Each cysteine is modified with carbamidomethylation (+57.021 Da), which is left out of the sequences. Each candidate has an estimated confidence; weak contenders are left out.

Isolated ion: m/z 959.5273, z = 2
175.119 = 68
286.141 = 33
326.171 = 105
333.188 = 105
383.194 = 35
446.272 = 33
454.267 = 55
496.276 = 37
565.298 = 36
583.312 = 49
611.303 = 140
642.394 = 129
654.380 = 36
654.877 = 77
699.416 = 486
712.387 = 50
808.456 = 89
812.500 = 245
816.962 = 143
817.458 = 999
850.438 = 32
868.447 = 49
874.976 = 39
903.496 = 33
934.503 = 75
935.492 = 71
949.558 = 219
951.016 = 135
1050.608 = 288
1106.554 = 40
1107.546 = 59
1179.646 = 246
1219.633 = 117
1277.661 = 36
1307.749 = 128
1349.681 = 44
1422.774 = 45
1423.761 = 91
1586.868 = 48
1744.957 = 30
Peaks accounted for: 175.119 y1 +R, 333.188 y3 +SA, 446.272 y4 +I, 642.394 y6 +PV, 699.416 y7 +G, 812.500 y8 +L, 949.558 y9 +H, 1050.608 y10 +T, 1179.646 y11 +E, 1307.749 y12 +K, 654.380 y12^2, 1422.774 y13 +D, 816.962 y15^2 +PL, 286.141 b3 +LGD, 383.194 b4 +P, 496.276 b5 +L, 611.303 b6 +D, 868.447 b8 +KE, 1106.554 b10 +TH, 1219.633 b11 +L, 808.456 y15-NH3^2, 850.438 b8-H2O, 583.312 a6, 951.016 precursor-NH3^2, 326.171 internal DPL, 454.267 internal PLDK
Top candidate: LGDPLDKETHLGPVISAR, confident
Formula: C84H140N24O27
Calculated monoisotopic mass: 1917.0320 Da
Matched intensity: 65%
Cleavages seen: 13 of 17
Protein: aldehyde dehydrogenase (NAD(+)) (SMACR_03754, A0A8S8ZIJ7)
Order taken from the database: L1-D3, P13-V14, S16-A17

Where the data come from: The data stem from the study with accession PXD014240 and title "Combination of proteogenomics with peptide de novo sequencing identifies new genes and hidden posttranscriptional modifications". Taxon: Sordaria macrospora. Conditions of this sample: strain: R19027 (wild type); genotype: wild type; genome: PRJNA391581; material: mycelium; time: 7 days; medium: BMM liquid medium; method: trypsin digestion, pH 8. The peptides result from digestion with trypsin.